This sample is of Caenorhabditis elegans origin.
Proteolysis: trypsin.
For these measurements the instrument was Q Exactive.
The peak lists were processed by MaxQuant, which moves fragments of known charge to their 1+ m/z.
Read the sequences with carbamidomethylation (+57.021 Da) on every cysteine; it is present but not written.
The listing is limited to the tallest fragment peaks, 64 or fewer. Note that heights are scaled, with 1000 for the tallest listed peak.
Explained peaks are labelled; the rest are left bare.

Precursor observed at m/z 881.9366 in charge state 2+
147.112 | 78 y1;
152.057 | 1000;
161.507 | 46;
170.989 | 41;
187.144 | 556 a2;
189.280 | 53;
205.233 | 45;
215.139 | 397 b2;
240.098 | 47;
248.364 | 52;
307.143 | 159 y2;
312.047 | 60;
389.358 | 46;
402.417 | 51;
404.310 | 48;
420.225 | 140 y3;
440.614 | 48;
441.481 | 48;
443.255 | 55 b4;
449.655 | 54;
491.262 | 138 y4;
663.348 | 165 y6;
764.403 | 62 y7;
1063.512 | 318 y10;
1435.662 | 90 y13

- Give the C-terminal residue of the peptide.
  It is lysine (K).

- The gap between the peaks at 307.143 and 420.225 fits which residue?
  The residue mass of leucine or isoleucine (L/I) is 113.084, which matches the gap of 113.082.

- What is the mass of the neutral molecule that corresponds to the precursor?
  The value is 1761.859 Da, the product of (m/z − 1.00728) and 2.

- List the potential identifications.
  TLLDEQGNQTTAALCK - 99%

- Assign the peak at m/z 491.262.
  It is y4 at m/z 491.262: the last 4 residues (ALCK), charge 1+.

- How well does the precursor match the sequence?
  Calculated m/z: 881.9356; error: +1.1 ppm.

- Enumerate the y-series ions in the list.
  y1, y2, y3, y4, y6, y7, y10 and y13.